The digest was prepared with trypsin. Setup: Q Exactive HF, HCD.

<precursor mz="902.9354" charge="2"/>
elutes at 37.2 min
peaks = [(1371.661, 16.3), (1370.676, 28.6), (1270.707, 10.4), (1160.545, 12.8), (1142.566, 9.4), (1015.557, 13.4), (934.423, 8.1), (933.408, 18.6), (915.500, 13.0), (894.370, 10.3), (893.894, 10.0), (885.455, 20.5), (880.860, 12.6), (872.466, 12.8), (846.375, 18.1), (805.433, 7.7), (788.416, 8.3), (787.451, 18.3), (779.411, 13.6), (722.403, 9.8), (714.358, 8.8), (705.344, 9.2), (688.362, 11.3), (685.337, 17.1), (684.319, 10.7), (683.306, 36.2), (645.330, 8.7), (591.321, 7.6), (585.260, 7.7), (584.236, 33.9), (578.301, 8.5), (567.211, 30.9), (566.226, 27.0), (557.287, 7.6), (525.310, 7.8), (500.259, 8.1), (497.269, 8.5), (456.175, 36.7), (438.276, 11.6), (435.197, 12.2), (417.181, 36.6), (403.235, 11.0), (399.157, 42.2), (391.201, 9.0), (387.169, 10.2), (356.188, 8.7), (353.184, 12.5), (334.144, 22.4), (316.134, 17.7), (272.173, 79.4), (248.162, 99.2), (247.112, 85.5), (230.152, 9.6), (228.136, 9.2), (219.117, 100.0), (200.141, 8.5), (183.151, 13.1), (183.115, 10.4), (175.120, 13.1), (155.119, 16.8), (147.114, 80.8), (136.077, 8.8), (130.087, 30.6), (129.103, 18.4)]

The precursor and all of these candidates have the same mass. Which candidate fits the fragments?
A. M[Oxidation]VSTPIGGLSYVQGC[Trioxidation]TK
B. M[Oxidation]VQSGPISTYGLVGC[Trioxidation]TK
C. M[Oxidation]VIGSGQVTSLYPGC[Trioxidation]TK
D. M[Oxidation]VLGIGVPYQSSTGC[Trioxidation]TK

Final answer: A, M[Oxidation]VSTPIGGLSYVQGC[Trioxidation]TK. Matched b and y ions stand at 15 for A, 5 for B, 5 for C and 5 for D.

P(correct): 0.90
Fragment annotation: y1 147.11 | y2 248.16 | y3 399.16 | y4 456.18 | y5 584.24 | y6 683.31 | y7 846.38 | y8 933.41 | y11 1160.55 | y13 1370.68 | b2 247.11 | b3 334.14 | b4 435.20 | b6 645.33 | b9 872.47 | y1-H2O 129.10 | y1-NH3 130.09 | y2-H2O 230.15 | y5-H2O 566.23 | y5-NH3 567.21 | b2-CH4SO 183.12 | b3-H2O 316.13 | b4-H2O 417.18 | a2 219.12 | internal VQ-CO 200.14 | internal VQ 228.14 | internal YVQ 391.20 | internal PIGGL 438.28 | immonium Y 136.08